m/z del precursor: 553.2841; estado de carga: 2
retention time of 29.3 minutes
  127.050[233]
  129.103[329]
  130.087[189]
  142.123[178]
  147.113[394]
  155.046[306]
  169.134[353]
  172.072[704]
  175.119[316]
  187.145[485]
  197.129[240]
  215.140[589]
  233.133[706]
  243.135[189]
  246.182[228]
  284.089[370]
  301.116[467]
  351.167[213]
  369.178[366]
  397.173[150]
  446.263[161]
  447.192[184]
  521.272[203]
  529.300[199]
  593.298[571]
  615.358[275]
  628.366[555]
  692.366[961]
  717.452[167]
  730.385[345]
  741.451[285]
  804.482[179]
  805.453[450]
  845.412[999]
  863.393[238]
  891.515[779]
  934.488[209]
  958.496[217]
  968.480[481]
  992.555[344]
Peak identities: 147.113 is y1 +K; 246.182 is y2 +V; 446.263 is y4 +EA; 593.298 is y5 +M(+15.99); 692.366 is y6 +V; 805.453 is y7 +L; 934.488 is y8 +E; 172.072 is b2 +GN; 301.116 is b3 +E; 129.103 is y1-18; 130.087 is y1-17; 529.300 is y5-64; 628.366 is y6-64; 741.451 is y7-64; 155.046 is b2-17; 284.089 is b3-17; 397.173 is b4-17; 447.192 is internal VM(+15.99)EA
Sequence: GNELVM(+15.99)EAVK, very high
Formula: C46H80N12O17S; Theoretical neutral mass: 1104.5485 Da; Error: +4.6 ppm; Bond coverage: 7 of 9; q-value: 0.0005; Measured neutral mass: 1104.554 Da; Order not shown by the fragments: G1-N2, E7-A8
Likely co-fragmented peptide: M(+15.99)LDDNNLVR, charge 2, m/z 553.27; its peaks: 175.119 is y1; 615.358 is y5; 730.385 is y6; 845.412 is y7; 958.496 is y8

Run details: Conditions of this sample: organism: Pseudodiploria clivosa; material: coral nubbin (tissue with skeleton). Proteins were digested with trypsin. MS instrument: Orbitrap Fusion Lumos.